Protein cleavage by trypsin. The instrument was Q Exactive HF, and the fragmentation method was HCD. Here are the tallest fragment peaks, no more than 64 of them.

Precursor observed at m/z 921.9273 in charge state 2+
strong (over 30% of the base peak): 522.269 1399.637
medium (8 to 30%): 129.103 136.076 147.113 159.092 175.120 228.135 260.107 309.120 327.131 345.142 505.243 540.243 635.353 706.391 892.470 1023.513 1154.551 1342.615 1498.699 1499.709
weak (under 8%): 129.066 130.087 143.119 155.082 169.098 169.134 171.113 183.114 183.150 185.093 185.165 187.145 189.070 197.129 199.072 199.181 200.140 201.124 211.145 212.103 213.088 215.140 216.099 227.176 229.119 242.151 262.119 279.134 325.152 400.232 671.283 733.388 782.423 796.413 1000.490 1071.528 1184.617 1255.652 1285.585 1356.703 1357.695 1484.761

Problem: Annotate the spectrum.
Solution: 175.120 [y1+ +R], 522.269 [y4+ +PSY], 635.353 [y5+ +I], 706.391 [y6+ +A], 892.470 [y7+ +W], 1023.513 [y8+ +M], 1154.551 [y9+ +M], 1285.585 [y10+ +M], 1342.615 [y11+ +G], 1399.637 [y12+ +G], 1498.699 [y13+ +V], 345.142 [b3+ +ESQ], 505.243 [y4-NH3+], 199.072 [b2-H2O+], 327.131 [b3-H2O+], 540.243 [b6-H2O+], 671.283 [b7-H2O+], 183.150 [IP-CO internal], 185.093 [PS internal], 189.070 [GM internal], 200.140 [QV-CO internal], 211.145 [IP internal], 216.099 [SQ internal], 228.135 [QV internal], 136.076 [immonium Y], 159.092 [immonium W], 1499.709 [y13+ isotope]

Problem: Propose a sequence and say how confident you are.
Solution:
1. ESQVGGMMMWAIPSYR (prob. 0.99)